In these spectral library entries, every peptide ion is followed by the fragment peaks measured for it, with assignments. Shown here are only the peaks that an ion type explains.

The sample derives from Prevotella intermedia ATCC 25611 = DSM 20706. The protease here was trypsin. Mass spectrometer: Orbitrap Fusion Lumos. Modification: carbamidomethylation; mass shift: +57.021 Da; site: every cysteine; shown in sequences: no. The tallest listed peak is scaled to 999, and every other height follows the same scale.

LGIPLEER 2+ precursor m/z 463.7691
86.096 736 Imm-L/I
143.118 14 a2
171.113 73 b2
175.119 66 y1
183.149 76 int. IP-28
211.144 39 int. IP
284.197 16 b3
304.161 105 y2
322.174 425 y5^2+
340.186 25 int. PLE
416.176 10 y3-17
433.204 112 y3
469.228 12 int. PLEE
546.288 149 y4
625.329 11 y5-18
626.315 38 y5-17
643.341 999 y5
756.425 25 y6
813.446 100 y7
Probability correct: 0.99

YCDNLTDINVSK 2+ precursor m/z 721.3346
129.102 67 y1-18
133.042 85 Imm-C(cam)
136.075 999 Imm-Y
147.112 92 y1
216.134 79 y2-18
228.134 66 int. NL
230.076 57 int. DN
234.144 394 y2
276.064 202 int. CD
296.106 145 a2
324.101 340 b2
333.213 145 y3
343.160 120 int. DNL
390.107 159 int. CDN
430.228 99 y4-17
439.128 163 b3
444.208 84 int. DNLT
447.256 351 y4
503.191 125 int. CDNL
525.176 73 a4
553.169 113 b4
560.341 209 y5
631.294 95 y11-17^2+
649.232 77 b5-17
675.367 240 y6
776.414 709 y7
889.497 298 y8
986.515 70 y9-17
1003.540 246 y9
1101.542 85 y10-17
1118.566 699 y10
1261.572 64 y11-17
1278.588 103 y11
Probability correct: 0.99

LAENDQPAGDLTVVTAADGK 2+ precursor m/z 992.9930
129.102 62 y1-18
130.086 36 y1-17
147.113 62 y1
157.133 128 a2
173.128 96 int. TV-28
185.128 140 b2
201.087 74 int. AE
201.123 58 int. TV
204.134 218 y2
226.082 50 int. EN-18
244.093 138 int. EN
314.169 62 b3
319.161 155 y3
341.145 161 int. DQP
358.135 161 int. NDQ
390.198 122 y4
430.156 66 int. AEND
454.229 57 int. PAGDL
461.235 152 y5
525.230 92 b5-18
543.242 123 b5
562.282 352 y6
653.286 76 b6-18
657.845 62 y14^2+
661.351 349 y7
671.300 65 b6
712.869 86 y15-18^2+
760.418 120 y8
861.468 109 y9
862.470 114 y9 isotope
974.548 102 y10
1146.598 303 y12
1217.635 143 y13
1314.687 999 y14
1425.722 80 y15-17
Probability correct: 0.99